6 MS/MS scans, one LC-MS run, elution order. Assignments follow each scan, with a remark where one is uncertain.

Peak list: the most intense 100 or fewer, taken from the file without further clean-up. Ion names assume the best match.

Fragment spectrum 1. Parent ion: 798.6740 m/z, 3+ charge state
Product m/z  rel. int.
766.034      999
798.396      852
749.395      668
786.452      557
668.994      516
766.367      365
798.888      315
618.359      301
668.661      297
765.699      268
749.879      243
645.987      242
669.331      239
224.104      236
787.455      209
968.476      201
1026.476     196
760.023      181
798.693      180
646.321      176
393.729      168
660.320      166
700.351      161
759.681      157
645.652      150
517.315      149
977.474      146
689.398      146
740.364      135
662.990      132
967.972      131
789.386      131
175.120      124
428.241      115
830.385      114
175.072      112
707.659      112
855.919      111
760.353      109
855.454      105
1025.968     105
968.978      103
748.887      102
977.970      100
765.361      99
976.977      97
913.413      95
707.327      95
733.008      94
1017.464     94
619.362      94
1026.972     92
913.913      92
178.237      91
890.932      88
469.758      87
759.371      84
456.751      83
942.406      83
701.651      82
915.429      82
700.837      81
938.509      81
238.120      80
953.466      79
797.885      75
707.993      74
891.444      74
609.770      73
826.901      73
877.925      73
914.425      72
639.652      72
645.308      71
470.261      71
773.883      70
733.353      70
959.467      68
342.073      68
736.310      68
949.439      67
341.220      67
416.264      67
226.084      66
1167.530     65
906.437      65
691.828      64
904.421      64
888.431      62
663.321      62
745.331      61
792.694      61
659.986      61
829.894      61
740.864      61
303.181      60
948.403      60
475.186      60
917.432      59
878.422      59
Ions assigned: 786.452 is y7, 618.359 is y5, 787.455 is y7 isotope, 1026.476 is y21++ isotope, 393.729 is y7++, 517.315 is y4, 977.474 is y21-H3PO4++ isotope, 689.398 is y6, 175.120 is y1, 428.241 is y8-H3PO4++, 175.072 is b2, 1025.968 is y21++, 977.970 is y21-H3PO4++ 2nd isotope, 976.977 is y21-H3PO4++, 913.413 is y18++, 707.327 is y13-NH3++, 1017.464 is y21-NH3++, 619.362 is y5 isotope, 1026.972 is y21++ 2nd isotope, 913.913 is y18++ isotope, 342.073 is b3, 416.264 is y3, 303.181 is y2
Proposed peptide: SSS(ph)PGAGGGHSTSTSTS(ph)PATTLQR as its M+2 isotope
Certainty: moderate, 75%

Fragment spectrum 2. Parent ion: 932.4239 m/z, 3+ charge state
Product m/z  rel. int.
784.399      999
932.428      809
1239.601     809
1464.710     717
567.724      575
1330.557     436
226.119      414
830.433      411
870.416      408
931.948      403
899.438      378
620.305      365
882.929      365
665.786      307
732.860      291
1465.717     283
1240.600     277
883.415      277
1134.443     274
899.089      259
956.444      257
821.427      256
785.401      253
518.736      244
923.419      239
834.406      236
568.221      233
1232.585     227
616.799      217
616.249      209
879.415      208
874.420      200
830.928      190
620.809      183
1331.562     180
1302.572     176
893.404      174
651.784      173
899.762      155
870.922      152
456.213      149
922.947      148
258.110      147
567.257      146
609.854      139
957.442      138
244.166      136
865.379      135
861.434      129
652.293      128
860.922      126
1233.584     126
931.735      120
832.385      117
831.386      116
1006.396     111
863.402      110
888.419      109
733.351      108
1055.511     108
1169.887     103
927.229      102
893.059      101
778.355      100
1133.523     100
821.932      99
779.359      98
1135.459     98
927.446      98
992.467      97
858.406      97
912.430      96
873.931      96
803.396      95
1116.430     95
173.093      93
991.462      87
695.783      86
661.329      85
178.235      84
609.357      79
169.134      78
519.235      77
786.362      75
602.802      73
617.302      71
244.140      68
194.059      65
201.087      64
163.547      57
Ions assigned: 784.399 is y7, 1239.601 is y12, 1464.710 is y14, 567.724 is b10++, 1330.557 is b12, 226.119 is internal QP, 899.438 is y8, 620.305 is y12++, 665.786 is b12++, 732.860 is y14++, 1465.717 is y14 isotope, 1240.600 is y12 isotope, 1134.443 is b10, 956.444 is y9, 785.401 is y7 isotope, 518.736 is b10-H3PO4++, 568.221 is b10++ isotope, 1232.585 is b12-H3PO4, 616.799 is b12-H3PO4++, 616.249 is b11++, 620.809 is y12++ isotope, 1331.562 is b12 isotope, 1302.572 is a12, 456.213 is internal PSVGD, 258.110 is internal QE, 567.257 is b11-H3PO4++, 957.442 is y9 isotope, 1233.584 is b12-H3PO4 isotope, 1006.396 is b9, 1055.511 is y10, 1133.523 is b11-H3PO4, 1116.430 is b10-H2O, 519.235 is b10-H3PO4++ isotope, 617.302 is b12-H3PO4++ isotope, 244.140 is b2
Proposed peptide: SRGS(ph)GHSQEQPVPQPSVGDPSAPQER as its M+1 isotope
Certainty: weak, 45%
Close rivals: SRGSGHS(ph)QEQPVPQPSVGDPSAPQER as its M+1 isotope, very weak, 30%; S(ph)RGSGHSQEQPVPQPSVGDPSAPQER as its M+1 isotope, very weak, 10%
The doubt is over which residue is modified.
Organism: Mus musculus

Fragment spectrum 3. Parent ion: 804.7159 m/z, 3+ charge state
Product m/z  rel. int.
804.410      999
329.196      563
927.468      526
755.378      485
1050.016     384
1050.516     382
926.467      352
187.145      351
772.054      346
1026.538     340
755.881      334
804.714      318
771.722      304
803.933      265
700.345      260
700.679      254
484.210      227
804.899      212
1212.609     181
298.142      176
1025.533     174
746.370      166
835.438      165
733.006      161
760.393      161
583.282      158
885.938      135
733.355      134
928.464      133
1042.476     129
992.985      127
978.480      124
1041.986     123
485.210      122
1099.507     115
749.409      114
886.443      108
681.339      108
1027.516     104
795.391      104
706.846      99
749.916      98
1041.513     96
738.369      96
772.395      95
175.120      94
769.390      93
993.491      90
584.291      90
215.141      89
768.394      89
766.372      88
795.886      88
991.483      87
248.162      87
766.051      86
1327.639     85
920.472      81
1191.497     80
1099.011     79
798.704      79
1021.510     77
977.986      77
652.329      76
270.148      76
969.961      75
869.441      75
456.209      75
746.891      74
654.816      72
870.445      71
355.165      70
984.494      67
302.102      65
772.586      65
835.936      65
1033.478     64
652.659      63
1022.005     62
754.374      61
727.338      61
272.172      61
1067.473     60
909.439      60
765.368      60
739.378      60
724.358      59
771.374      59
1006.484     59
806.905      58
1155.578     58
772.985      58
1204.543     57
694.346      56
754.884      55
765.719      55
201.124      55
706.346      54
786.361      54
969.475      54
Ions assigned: 329.196 is y3, 1050.016 is y20-H3PO4++, 1050.516 is y20-H3PO4++ isotope, 187.145 is a2, 772.054 is precursor-H3PO4+++ isotope, 771.722 is precursor-H3PO4+++, 835.438 is y15++, 733.006 is y20+++, 992.985 is b19-H3PO4++, 978.480 is y18-H3PO4++ isotope, 1041.986 is b19++, 1099.507 is y20++ isotope, 749.409 is y13++, 749.916 is y13++ isotope, 1041.513 is b20-H3PO4++, 772.395 is precursor-H3PO4+++ 2nd isotope, 175.120 is y1, 993.491 is b19-H3PO4++ isotope, 215.141 is b2, 920.472 is y17-H3PO4++, 1099.011 is y20++, 798.704 is precursor-NH3+++, 1021.510 is y19-H3PO4++, 977.986 is y18-H3PO4++, 456.209 is b5-H2O, 835.936 is y15++ isotope, 1033.478 is b19-NH3++, 1022.005 is y19-H3PO4++ isotope, 969.475 is y17++
Proposed peptide: TLGSDS(ph)TGDTSEKELLRPDPGR as its M+1 isotope
Certainty: weak, 60%
Close rivals: TLGSDST(ph)GDTSEKELLRPDPGR as its M+1 isotope, weak, 40%
The doubt is over which residue is modified.
Organism: Mus musculus

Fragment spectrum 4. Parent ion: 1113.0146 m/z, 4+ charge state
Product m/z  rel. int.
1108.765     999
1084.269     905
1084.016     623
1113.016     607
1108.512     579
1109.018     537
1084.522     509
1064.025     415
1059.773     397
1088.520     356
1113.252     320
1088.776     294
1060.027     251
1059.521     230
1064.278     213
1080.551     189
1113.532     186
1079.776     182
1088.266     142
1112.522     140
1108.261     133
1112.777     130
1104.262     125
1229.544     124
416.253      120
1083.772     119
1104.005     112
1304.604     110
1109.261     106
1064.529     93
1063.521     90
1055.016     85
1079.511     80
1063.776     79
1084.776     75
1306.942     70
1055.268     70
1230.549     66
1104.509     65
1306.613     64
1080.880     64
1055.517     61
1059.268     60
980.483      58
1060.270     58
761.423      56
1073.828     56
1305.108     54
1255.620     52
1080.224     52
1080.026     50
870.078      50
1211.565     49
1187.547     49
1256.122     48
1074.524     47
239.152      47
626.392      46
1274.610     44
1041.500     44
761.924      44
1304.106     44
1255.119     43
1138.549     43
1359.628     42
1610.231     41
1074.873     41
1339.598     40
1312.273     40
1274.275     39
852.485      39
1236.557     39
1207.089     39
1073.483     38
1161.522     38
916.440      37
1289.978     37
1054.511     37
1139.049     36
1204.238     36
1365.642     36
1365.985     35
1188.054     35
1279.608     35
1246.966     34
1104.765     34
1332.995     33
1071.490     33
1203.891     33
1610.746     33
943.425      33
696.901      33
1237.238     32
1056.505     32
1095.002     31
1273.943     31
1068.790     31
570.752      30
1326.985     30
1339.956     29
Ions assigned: nothing assigned
Proposed peptide: none found

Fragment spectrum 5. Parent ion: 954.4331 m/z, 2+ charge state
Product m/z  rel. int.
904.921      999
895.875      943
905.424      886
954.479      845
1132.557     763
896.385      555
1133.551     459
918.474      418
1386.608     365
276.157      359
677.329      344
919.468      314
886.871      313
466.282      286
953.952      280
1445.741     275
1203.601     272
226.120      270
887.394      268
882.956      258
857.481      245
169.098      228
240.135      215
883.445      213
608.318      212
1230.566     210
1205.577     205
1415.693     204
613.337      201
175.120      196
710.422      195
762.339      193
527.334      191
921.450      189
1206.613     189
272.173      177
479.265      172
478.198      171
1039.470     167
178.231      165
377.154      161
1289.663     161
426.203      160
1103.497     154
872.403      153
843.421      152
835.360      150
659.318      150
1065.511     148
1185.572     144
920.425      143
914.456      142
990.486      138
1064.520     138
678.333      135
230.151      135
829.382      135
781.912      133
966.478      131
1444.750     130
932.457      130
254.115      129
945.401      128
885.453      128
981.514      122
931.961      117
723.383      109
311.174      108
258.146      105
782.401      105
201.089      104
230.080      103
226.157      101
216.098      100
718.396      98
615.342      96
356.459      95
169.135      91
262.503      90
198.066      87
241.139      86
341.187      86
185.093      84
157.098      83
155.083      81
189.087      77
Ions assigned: 1132.557 is y11-H3PO4, 1133.551 is y11-H3PO4 isotope, 677.329 is b6, 466.282 is y4, 1203.601 is y12-H3PO4, 175.120 is y1, 272.173 is y2, 478.198 is b4, 377.154 is b3, 659.318 is b6-H2O, 678.333 is b6 isotope, 966.478 is y9, 230.080 is b2
Proposed peptide: DNFTKAPS(ph)WDAGAPPPR as its M+1 isotope
Certainty: very strong, 99%
Monoisotopic mass: 1905.8411 Da; Matched intensity: 18%; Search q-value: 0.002; Organism: Mus musculus

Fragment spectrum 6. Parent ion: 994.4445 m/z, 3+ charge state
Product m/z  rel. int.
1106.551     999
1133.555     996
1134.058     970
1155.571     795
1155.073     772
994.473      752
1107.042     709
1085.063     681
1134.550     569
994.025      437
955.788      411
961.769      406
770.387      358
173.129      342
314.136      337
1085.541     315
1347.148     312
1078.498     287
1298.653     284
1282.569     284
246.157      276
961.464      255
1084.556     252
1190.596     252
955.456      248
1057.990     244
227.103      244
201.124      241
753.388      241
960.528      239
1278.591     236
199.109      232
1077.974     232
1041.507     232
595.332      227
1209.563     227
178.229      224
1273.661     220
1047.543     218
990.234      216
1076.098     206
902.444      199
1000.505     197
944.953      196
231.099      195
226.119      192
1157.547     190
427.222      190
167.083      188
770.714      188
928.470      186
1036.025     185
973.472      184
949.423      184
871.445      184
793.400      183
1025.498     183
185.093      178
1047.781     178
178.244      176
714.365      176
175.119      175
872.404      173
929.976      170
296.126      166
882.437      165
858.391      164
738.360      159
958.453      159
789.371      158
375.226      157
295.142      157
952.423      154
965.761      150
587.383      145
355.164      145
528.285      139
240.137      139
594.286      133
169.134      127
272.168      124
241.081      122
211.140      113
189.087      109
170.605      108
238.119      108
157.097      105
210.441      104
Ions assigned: 1106.551 is y21++, 1155.571 is y22++ isotope, 1155.073 is y22++, 1078.498 is y9, 246.157 is y2, 961.464 is precursor-H3PO4+++, 1278.591 is y11, 1000.505 is y19-H2O++, 949.423 is y8, 175.119 is y1
Proposed peptide: QMNMS(ph)PPPGNAGPVIMSLEEKMEADAR as its M+1 isotope
Certainty: very weak, 25%
Close rivals: QMN(deam)MS(ph)PPPGNAGPVIMSLEEKMEADAR, very weak, 15%
The 1 Da shift has two readings: isotope or deamidation.

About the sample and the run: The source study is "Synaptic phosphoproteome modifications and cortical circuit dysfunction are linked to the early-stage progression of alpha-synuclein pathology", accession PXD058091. Sample: Mus musculus. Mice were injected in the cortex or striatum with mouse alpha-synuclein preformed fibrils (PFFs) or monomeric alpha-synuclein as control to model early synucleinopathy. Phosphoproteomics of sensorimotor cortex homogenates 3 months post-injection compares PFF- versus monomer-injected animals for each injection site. Cortex homogenized in ammonium bicarbonate with inhibitors, acetone precipitated, reduced/alkylated (iodoethanol), barocycler trypsin digestion, C18 desalting, PolyMAC phosphopeptide enrichment; nanoLC C18 160-min gradient, Orbitrap Fusion Lumos DDA HCD. Sample details: strain: C57; material: sensorimotor cortex homogenate; treatment: alpha-synuclein preformed fibrils; time: 3 months post-injection; extract: phosphopeptide enrichment (PolyMAC). Proteolysis: trypsin. Which instrument and fragmentation? Orbitrap Fusion Lumos and HCD.